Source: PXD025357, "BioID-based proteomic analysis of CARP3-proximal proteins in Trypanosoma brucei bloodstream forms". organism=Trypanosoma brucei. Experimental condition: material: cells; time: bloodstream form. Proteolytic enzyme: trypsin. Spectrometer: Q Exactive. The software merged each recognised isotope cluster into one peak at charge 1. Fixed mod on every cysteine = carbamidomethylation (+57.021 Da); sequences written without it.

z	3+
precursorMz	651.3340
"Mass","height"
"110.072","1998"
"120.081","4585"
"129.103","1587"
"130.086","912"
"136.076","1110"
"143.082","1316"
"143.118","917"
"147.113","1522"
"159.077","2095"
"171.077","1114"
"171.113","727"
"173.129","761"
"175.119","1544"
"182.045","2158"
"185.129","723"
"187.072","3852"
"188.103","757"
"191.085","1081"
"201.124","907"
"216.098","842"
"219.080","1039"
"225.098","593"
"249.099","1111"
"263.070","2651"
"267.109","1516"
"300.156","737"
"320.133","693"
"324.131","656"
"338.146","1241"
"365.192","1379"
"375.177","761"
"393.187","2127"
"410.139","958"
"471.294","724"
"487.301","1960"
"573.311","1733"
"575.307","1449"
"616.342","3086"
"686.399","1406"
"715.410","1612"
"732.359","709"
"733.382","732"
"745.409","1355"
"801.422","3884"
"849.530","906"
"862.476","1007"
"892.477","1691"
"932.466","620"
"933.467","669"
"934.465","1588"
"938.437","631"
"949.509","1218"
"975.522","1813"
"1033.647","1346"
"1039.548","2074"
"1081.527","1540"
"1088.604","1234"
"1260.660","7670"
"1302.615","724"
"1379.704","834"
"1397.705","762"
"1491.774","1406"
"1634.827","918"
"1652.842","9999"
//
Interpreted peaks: y1 = 175.119, y4 = 487.301, y5 = 616.342, y6 = 715.410, y7 = 862.476, y8 = 949.509, y11 = 1260.660, y15 = 1652.842, b2 = 187.072, b3 = 300.156, y12-H2O = 1379.704, y15-H2O = 1634.827, a2 = 159.077, int(AL) = 185.129, int(SH) = 225.098, int(PASH) = 393.187, immonium H = 110.072, immonium F = 120.081
Best hit: DALPASHPDVSFVEAQLR
Certainty: 0.99
Formula: C86H134N24O28; Calculated mass: 1950.9799 Da; Backbone bonds with an ion: 9 of 17; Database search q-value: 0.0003; Protein's organism: Trypanosoma brucei